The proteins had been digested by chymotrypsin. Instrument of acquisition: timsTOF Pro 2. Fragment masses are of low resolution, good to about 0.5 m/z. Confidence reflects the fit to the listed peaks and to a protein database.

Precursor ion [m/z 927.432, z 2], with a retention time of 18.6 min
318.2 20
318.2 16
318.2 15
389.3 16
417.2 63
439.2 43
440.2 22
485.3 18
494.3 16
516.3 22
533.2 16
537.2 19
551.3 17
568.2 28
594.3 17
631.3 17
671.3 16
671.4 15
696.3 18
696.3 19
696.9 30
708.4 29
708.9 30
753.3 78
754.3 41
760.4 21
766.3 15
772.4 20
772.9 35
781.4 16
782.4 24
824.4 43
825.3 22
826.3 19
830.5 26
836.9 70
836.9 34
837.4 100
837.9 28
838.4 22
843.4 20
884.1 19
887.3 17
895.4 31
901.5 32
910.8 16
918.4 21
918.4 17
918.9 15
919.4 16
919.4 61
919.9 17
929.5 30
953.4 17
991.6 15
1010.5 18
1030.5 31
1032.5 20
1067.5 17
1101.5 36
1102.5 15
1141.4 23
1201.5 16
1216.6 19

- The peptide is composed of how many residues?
  18 residues in total.

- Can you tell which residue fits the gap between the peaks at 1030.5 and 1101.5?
  The step is 71.0; alanine (A) has residue mass 71.0 and matches it.

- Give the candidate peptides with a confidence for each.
  1. VM[Oxidation]AVVDKAAEAGGAEEQY: 99%

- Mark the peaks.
  439.2 (y3); 568.2 (y4); 696.3 (y6); 753.3 (y7); 824.4 (y8); 953.4 (y9); 318.2 (b3); 417.2 (b4); 516.3 (b5); 631.3 (b6); 830.5 (b8); 901.5 (b9); 1030.5 (b10); 1101.5 (b11); 772.9 (b16^2); 836.9 (b17^2); 389.3 (a4); 918.4 (parent-H2O^2); 754.3 (y7 isotope); 825.3 (y8 isotope); 1102.5 (b11 isotope)

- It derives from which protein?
  Microtubule-associated protein 1B (MAP1B, P46821), residues 1045 to 1062.

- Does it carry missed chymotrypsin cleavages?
  No, none.

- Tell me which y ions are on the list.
  y3, y4, y6, y7, y8 and y9.